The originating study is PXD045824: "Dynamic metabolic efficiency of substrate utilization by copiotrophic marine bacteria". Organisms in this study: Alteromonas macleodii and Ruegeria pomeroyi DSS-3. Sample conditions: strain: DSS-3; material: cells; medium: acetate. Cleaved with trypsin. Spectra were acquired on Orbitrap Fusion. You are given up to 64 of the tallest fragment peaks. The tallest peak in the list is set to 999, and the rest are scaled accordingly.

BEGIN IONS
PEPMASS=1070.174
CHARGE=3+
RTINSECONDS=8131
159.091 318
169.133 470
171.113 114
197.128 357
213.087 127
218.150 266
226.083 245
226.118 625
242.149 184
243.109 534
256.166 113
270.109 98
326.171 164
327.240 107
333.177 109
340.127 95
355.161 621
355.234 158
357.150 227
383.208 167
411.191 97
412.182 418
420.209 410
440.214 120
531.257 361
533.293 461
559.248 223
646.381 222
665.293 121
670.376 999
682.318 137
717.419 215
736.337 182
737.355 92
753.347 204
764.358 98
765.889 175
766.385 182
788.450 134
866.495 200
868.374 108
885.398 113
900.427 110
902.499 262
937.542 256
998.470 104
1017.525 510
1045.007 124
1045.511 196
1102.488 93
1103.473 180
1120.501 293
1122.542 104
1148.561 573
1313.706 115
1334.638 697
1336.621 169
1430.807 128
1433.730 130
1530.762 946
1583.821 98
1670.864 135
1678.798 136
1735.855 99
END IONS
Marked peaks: 218.150: y2 | 333.177: y3 | 420.209: y4 | 533.293: y5 | 646.381: y6 | 717.419: y7 | 788.450: y8 | 902.499: y9 | 1017.525: y10 | 1148.561: y11 | 1334.638: y12 | 1433.730: y13 | 1530.762: y14 | 765.889: y14(2+) | 1045.007: y19(2+) | 243.109: b2 | 357.150: b3 | 682.318: b6 | 753.347: b7 | 900.427: b8 | 1120.501: b10 | 226.083: b2-NH3 | 340.127: b3-NH3 | 665.293: b6-NH3 | 736.337: b7-NH3 | 1102.488: b10-H2O | 1103.473: b10-NH3 | 169.133: int PV-CO | 197.128: int PV | 213.087: int PD | 226.118: int PQ | 256.166: int AAI | 326.171: int PDI | 355.161: int PQE | 383.208: int PVW | 412.182: int PQEG | 440.214: int NPDI | 559.248: int PQEGF | 159.091: imm W | 766.385: y14(2+) isotope | 1045.511: y19(2+) isotope
Ranking:
1) NQNPDIAFGYPQEGFPVWMDNAAILSDAK [very high]
Chemical formula: C145H210N36O45S; Explained intensity: 74%; Bond coverage: 19 of 28; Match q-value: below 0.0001; Observed mass: 3207.500 Da; Residues the ladder does not order: N1-Q2, P4-I6, G9-Y10, P11-F15, A28-K29